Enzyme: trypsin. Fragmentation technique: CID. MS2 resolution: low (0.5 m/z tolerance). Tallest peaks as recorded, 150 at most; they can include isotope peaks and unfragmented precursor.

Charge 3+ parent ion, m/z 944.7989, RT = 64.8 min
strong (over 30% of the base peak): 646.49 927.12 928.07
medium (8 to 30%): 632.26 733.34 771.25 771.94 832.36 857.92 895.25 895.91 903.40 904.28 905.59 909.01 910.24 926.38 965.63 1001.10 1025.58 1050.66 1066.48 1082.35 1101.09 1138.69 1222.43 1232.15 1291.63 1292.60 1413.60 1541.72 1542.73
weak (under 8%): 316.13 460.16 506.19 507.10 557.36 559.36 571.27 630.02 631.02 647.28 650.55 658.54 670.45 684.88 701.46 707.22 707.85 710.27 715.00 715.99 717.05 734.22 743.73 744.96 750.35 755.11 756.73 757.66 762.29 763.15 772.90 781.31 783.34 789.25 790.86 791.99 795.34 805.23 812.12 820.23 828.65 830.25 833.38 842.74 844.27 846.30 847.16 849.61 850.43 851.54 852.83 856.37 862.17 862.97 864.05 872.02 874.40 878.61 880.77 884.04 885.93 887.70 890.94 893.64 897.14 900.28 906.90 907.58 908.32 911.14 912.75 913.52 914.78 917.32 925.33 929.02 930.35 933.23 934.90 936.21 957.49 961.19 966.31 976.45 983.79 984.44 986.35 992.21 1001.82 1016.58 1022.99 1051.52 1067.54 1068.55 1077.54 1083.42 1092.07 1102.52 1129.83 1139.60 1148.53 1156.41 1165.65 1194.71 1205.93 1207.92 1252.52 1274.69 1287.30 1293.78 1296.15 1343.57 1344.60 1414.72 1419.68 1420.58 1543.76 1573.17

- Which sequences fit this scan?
  LEQWLIENHSYQPQYAVTELNEK [high]

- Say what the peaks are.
  632.26 [y5] | 733.34 [y6] | 832.36 [y7] | 903.40 [y8] | 1066.48 [y9] | 1291.63 [y11] | 646.49 [y11²⁺] | 1419.68 [y12] | 1025.58 [y17²⁺] | 1082.35 [y18²⁺] | 1138.69 [y19²⁺] | 783.34 [b6] | 1413.60 [b11] | 1541.72 [b12] | 771.25 [b12²⁺] | 965.63 [b15²⁺] | 1001.10 [b16²⁺] | 1050.66 [b17²⁺] | 1101.09 [b18²⁺] | 734.22 [y6+i] | 833.38 [y7+i] | 904.28 [y8+i] | 1067.54 [y9+i] | 1292.60 [y11+i] | 1414.72 [b11+i] | 1420.58 [y12+i] | 1542.73 [b12+i]

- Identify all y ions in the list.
  y5, y6, y7, y8, y9, y11, y12, y17, y18 and y19.

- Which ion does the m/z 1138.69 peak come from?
  m/z 1138.69 represents y19²⁺, namely the last 19 residues (LIENHSYQPQYAVTELNEK), charge 2+.

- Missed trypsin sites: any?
  The peptide contains none.